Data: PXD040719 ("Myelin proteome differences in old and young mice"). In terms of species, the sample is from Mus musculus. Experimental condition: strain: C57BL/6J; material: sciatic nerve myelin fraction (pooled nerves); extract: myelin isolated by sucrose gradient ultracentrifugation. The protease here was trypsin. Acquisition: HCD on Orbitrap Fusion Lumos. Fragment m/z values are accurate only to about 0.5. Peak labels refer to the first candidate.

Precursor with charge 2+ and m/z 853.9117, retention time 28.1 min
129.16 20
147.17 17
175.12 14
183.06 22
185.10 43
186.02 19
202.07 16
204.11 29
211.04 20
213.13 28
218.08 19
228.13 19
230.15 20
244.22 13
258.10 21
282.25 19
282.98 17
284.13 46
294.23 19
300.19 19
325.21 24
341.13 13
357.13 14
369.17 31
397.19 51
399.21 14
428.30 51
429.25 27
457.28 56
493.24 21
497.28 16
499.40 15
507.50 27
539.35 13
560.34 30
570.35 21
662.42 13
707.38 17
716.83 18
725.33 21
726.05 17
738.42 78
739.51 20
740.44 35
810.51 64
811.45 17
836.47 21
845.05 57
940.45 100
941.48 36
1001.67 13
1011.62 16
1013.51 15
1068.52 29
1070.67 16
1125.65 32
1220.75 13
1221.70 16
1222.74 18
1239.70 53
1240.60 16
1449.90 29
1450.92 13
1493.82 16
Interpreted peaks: {"175.12": "y1 +R", "740.44": "y6", "940.45": "y8 +PC", "1011.62": "y9 +A", "1068.52": "y10 +G", "1125.65": "y11 +G", "1239.70": "y12 +N", "1449.90": "y14 +PL", "725.33": "y14++", "258.10": "b2 +QE", "1221.70": "y12-H2O", "230.15": "a2", "845.05": "prec-H2O++", "941.48": "y8 iso1", "1240.60": "y12 iso1", "1450.92": "y14 iso1"}
Candidate: QEPLNGGAPCPPLEER (high, 99%)
Modified residues: none
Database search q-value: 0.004
Source protein: Somatomedin-B and thrombospondin type-1 domain-containing protein (Sbspon, Q3UPR9)
Residues: 103-118
Species: Mus musculus
Observed mass: 1705.809 Da
Order taken from the database: Q1-E2, P3-L4, P9-C10, P11-E15